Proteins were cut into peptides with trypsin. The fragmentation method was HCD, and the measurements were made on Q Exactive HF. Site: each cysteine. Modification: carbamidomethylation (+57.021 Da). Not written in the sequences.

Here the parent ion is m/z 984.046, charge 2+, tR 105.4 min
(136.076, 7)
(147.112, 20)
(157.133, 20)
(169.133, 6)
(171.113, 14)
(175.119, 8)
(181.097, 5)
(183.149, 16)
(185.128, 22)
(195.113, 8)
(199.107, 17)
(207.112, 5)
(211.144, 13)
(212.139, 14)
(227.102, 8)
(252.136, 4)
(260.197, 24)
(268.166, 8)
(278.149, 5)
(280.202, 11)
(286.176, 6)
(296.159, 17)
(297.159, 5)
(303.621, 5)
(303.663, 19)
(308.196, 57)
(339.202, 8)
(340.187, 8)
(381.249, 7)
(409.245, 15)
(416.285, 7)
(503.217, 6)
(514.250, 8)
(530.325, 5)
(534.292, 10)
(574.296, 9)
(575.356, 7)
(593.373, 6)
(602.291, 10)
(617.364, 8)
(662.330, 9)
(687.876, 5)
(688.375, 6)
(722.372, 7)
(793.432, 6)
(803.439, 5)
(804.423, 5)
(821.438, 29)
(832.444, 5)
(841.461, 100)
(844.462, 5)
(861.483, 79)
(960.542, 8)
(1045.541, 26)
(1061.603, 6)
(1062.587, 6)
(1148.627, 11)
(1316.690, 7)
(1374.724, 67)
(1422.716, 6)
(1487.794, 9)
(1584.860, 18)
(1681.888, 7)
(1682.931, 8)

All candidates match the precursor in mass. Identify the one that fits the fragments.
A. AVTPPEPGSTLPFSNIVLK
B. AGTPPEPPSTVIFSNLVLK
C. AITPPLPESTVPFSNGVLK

Answer: C
Count the b and y ions that match: 3 for A, 2 for B and 18 for C.

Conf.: 99%
Assigned peaks:
147.112,y1
157.133,a2
171.113,int TP-28
181.097,int TP-18
183.149,int PL-28
185.128,b2
195.113,int PP
199.107,int TP
211.144,int PL
227.102,int PE
260.197,y2
268.166,b3-18
278.149,int TPP-18
286.176,b3
296.159,int TPP
308.196,int PPL
340.187,int LPE
409.245,int ITPP
416.285,y4
514.250,int PESTV
530.325,y5
534.292,int PPLPE
575.356,b6-18
593.373,b6
602.291,int PFSNGV
617.364,y6
687.876,y13^2
688.375,y13^2 isotope
832.444,y16-18^2
841.461,y16^2
844.462,y8-17
861.483,y8
960.542,y9
1061.603,y10
1148.627,y11
1374.724,y13
1487.794,y14
1584.860,y15
1681.888,y16